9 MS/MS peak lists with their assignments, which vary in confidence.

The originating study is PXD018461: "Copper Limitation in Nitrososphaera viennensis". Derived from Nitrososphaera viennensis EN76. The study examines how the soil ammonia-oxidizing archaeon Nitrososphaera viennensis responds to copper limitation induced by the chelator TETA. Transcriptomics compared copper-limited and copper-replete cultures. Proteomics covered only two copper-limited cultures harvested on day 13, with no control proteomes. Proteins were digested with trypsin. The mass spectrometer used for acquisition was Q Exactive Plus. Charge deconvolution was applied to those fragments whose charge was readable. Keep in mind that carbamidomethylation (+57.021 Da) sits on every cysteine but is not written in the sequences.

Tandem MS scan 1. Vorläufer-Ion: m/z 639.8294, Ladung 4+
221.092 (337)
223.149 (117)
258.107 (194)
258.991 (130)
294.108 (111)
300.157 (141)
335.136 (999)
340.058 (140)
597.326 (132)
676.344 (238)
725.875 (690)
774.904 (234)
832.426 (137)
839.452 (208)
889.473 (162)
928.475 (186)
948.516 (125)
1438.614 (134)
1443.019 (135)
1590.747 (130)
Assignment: LADGDKTPWYSRDLEVLSSLYK
Certainty: 60%
Alternatives: none close
Peaks accounted for: 928.475 -> y15²⁺ | 300.157 -> b3 | 597.326 -> y5

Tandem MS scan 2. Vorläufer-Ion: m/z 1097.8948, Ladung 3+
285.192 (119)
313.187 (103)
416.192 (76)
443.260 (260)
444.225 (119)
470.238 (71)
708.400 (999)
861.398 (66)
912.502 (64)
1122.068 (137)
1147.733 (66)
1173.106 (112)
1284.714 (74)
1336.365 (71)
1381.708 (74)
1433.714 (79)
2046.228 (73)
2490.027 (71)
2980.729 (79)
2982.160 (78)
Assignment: ASENIYSYLAWYQQKQGKSPQLLVYDAK
Certainty: 60%
Alternatives: AAAVM[Oxidation]ATSSAATTTSEPARPPQQQAAAPPAPQAK as its M+1 isotope, probability 15%
Peaks accounted for (top candidate): 708.400 -> y6 | 313.187 -> internal KSP

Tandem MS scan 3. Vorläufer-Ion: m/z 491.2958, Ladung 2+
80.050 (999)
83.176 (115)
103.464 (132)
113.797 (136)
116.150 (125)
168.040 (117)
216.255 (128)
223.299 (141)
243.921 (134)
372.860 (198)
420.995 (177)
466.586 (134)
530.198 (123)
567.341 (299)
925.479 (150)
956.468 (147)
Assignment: TTIVHALAR
Certainty: 60%
Alternatives: none close
Peaks accounted for: 567.341 -> y5

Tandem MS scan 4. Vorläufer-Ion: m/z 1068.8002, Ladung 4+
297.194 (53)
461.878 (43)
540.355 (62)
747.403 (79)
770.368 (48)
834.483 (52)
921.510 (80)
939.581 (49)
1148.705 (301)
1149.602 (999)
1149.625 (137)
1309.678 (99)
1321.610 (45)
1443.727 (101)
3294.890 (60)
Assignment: TTINPAITHGVSEYLGSLEVGKYADIVMYPMSFFPAKPK
Certainty: 60%
Alternatives: none close
Peaks accounted for: 1149.602 -> y10 | 1443.727 -> y12 | 1309.678 -> y23²⁺ | 921.510 -> y8 | 540.355 -> y5 | 297.194 -> internal PAK | 834.483 -> y7

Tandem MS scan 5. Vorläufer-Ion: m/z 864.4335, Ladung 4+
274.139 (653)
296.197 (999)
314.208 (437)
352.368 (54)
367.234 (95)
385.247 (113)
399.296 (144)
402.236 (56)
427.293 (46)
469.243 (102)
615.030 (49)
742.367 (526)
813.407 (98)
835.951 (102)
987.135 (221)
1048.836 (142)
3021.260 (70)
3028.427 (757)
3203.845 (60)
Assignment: no confident match

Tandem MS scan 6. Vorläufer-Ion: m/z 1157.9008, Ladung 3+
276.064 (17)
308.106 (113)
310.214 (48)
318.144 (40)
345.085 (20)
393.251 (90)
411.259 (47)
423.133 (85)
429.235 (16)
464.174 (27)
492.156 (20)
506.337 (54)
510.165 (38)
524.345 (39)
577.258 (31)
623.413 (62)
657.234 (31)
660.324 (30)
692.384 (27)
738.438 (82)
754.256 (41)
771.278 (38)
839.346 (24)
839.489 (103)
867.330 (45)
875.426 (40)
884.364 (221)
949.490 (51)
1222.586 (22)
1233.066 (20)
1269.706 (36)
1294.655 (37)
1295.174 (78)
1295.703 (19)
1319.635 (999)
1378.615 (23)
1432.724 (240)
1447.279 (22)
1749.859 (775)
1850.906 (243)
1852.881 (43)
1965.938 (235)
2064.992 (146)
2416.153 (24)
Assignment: none found

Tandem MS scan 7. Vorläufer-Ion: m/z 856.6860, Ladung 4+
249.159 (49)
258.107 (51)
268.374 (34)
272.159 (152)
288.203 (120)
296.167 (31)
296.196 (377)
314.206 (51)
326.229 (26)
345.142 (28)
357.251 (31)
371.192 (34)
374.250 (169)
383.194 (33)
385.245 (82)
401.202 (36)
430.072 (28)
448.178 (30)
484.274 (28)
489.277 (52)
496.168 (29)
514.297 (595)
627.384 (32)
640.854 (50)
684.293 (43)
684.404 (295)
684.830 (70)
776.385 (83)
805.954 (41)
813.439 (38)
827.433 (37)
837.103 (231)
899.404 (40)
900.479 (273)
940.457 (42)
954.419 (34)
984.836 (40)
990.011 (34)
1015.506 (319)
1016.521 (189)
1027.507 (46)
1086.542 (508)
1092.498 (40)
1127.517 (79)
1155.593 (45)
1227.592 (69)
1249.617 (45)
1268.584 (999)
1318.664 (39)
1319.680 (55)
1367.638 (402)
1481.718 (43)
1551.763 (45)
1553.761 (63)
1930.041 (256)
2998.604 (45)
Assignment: TDQGFYETTEAGKQFVELVPNIRPVDDARK
Certainty: 60%
Alternatives: none close
Peaks accounted for: 374.250 -> y3 | 489.277 -> y4 | 640.854 -> y11²⁺ | 345.142 -> b3

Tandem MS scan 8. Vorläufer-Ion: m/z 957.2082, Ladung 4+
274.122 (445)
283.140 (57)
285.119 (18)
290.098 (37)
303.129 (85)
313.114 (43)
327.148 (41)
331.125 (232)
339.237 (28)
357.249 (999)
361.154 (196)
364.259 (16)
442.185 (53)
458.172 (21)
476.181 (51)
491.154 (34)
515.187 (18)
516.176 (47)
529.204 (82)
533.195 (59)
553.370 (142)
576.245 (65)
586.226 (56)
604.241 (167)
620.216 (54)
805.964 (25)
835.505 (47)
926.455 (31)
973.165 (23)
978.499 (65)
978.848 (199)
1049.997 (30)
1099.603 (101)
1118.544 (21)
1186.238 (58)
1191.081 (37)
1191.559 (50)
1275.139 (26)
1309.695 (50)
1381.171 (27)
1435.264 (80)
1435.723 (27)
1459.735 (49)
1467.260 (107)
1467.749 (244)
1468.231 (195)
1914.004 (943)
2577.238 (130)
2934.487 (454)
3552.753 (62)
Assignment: no reliable match

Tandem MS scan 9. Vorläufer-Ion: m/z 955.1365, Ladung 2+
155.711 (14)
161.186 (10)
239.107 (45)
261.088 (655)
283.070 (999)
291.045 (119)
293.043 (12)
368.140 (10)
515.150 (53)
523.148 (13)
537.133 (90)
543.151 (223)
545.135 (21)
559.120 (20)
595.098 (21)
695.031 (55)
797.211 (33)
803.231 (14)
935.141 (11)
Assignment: unidentified